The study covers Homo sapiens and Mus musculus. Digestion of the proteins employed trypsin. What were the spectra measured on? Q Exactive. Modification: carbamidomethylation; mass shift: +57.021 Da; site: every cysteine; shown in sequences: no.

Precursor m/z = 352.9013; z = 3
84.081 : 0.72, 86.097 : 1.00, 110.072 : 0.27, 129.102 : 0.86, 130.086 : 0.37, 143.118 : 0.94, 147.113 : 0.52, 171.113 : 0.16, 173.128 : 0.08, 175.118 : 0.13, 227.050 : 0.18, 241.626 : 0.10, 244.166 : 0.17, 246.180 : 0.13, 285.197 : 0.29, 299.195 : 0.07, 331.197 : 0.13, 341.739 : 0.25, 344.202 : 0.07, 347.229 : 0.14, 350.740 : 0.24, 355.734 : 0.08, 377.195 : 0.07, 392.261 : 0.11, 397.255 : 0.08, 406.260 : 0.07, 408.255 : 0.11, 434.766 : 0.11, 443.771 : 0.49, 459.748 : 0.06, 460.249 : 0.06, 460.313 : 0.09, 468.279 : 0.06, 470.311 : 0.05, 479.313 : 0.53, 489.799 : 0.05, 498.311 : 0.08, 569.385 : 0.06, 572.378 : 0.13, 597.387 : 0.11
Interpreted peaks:
  84.081 imm K-NH3
  86.097 imm L/I
  129.102 a(2)
  130.086 y(1)-NH3
  147.113 y(1)
  246.180 y(2)
  299.195 b(6)++
  347.229 y(3)
  355.734 b(7)++
  397.255 b(8)-H2O++
  406.260 b(8)++
  460.313 y(4)
  470.311 y(9)-H2O++
  479.313 y(9)++
  498.311 b(5)
  569.385 a(6)
  597.387 b(6)
Matches: {"VGRKGVITVK": "99%"}
Chemical formula: C47H89N15O12
Calculated mass: 1055.6815 Da
Matched intensity: 54%
Bonds covered: 6 of 9
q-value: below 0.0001
Measured neutral mass: 1055.682 Da
Residues whose order the peaks leave open: G2-G5